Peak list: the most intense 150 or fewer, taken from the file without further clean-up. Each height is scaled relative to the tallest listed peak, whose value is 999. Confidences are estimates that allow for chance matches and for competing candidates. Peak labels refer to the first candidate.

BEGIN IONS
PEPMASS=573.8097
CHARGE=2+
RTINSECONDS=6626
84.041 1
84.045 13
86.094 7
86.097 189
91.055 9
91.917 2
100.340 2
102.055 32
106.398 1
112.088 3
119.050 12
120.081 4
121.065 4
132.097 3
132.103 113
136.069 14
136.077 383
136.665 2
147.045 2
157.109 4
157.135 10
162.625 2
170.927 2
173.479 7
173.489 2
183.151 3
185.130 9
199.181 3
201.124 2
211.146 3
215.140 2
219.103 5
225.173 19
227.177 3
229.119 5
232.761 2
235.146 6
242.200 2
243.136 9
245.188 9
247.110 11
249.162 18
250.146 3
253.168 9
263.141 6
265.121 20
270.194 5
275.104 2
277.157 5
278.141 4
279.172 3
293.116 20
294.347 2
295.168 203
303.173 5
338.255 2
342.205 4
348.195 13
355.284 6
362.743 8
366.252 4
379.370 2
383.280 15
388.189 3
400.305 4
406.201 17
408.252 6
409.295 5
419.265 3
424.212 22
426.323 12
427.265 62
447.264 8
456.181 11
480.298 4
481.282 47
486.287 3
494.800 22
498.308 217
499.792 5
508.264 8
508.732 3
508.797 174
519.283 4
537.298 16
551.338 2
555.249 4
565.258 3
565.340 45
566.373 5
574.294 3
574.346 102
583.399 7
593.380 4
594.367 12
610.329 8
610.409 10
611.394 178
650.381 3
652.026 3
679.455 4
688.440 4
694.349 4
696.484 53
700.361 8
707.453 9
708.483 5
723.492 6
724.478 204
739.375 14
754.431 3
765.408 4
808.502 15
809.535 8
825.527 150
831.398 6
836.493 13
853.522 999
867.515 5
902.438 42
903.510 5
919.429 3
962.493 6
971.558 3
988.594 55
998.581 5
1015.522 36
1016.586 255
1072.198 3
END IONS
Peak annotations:
| m/z | ion |
|---|---|
| 132.103 | y1 |
| 245.188 | y2 |
| 408.252 | y3 |
| 537.298 | y4 |
| 700.361 | y5 |
| 962.493 | y7 |
| 185.130 | b2 |
| 348.195 | b3 |
| 447.264 | b4 |
| 610.329 | b5 |
| 739.375 | b6 |
| 902.438 | b7 |
| 1015.522 | b8 |
| 227.177 | y2-H2O |
| 519.283 | y4-H2O |
| 157.135 | a2 |
| 388.189 | int(EYL-H2O) |
| 406.201 | int(EYL) |
| 456.181 | int(YEY) |
| 555.249 | int(YVYE) |
| 84.045 | immonium E-H2O |
| 86.097 | immonium L/I |
| 102.055 | immonium E |
| 136.077 | immonium Y |
Peptide candidates: {"ALYVYEYLL": "very strong"}
PTMs: none; Theoretical neutral mass: 1145.6009 Da; Intensity explained: 22%; Cleavages seen: 7 of 8; Neutral mass: 1145.605 Da; Order not shown by the fragments: A1-L2
Likely co-fragmented peptide: RILDILEYI, 2+, precursor 574.34. Ions: b2 270.194, y2 295.168, b3 383.280, y3 424.212, b4 498.308, b5 611.394, y5 650.381, b6 724.478, y6 765.408, b7 853.522, b8 1016.586

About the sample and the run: organism=Homo sapiens. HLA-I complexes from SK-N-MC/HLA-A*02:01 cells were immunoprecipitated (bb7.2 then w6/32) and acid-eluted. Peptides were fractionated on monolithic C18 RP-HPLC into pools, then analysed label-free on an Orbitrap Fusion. Conditions of this sample: run type: fraction series; strain: SK-N-MC expressing HLA-A*02:01; material: cells; health: Ewing sarcoma; treatment: untreated; extract: HLA class I peptides (bb7.2 immunoprecipitation); fraction: 6. Digestion enzyme: none used. The peptides were measured on Orbitrap Fusion.